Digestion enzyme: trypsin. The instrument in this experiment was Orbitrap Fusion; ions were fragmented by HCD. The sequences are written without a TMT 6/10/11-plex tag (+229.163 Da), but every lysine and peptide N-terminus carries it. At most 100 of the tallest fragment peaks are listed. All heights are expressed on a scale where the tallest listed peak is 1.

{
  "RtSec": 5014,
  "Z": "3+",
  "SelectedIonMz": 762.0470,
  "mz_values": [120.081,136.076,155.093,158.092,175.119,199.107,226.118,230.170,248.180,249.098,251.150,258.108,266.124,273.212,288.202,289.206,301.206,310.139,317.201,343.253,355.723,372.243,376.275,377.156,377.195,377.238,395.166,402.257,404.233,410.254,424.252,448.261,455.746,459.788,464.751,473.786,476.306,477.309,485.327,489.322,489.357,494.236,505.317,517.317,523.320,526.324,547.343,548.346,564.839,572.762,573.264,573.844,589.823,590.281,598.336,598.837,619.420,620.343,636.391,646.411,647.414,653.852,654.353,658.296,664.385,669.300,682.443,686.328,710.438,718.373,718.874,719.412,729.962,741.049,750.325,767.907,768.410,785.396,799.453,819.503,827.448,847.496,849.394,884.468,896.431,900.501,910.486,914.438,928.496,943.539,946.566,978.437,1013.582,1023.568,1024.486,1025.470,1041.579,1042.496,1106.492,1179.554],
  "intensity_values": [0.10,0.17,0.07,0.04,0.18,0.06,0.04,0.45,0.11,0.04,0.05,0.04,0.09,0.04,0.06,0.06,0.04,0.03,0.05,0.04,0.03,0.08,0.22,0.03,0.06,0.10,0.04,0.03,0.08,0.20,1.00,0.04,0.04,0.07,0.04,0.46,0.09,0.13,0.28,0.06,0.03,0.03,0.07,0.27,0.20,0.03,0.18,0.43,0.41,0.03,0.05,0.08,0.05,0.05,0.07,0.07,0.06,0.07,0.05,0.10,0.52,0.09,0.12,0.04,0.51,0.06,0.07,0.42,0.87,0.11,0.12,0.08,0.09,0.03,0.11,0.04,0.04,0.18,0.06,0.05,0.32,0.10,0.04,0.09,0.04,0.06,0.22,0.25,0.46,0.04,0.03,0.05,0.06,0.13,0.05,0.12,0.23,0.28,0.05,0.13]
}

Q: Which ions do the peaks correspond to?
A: 175.119 y1 +R | 377.195 y3 +MA | 750.325 y6 +PM[Oxidation]E | 849.394 y7 +V | 978.437 y8 +E | 1106.492 y9 +Q | 317.201 b1 +S | 404.233 b2 +S | 517.317 b3 +L | 664.385 b4 +F | 827.448 b5 +Y | 928.496 b6 +T | 1041.579 b7 +L | 589.823 b8 2+ +H | 653.852 b9 2+ +Q | 718.373 b10 2+ +E | 767.907 b11 2+ +V | 158.092 y1-NH3 | 686.328 y6-CH4SO | 785.396 y7-CH4SO | 914.438 y8-CH4SO | 1042.496 y9-CH4SO | 1179.554 y10-CH4SO | 910.486 b6-H2O | 1023.568 b7-H2O | 289.206 a1 | 489.322 a3 | 636.391 a4 | 799.453 a5 | 900.501 a6 | 1013.582 a7 | 377.156 HQE-H2O internal | 395.166 HQE internal | 494.236 HQEV internal | 120.081 immonium F | 136.076 immonium Y | 230.170 whole tag | 654.353 b9 2+ 13C | 718.874 b10 2+ 13C | 768.410 b11 2+ 13C

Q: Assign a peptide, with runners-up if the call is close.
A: SSLFYTLHQEVPM[Oxidation]EMAR, probability 95%

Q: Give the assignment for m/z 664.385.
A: m/z 664.385 is identified as b4, representing the first 4 residues (SSLF), charge 1+.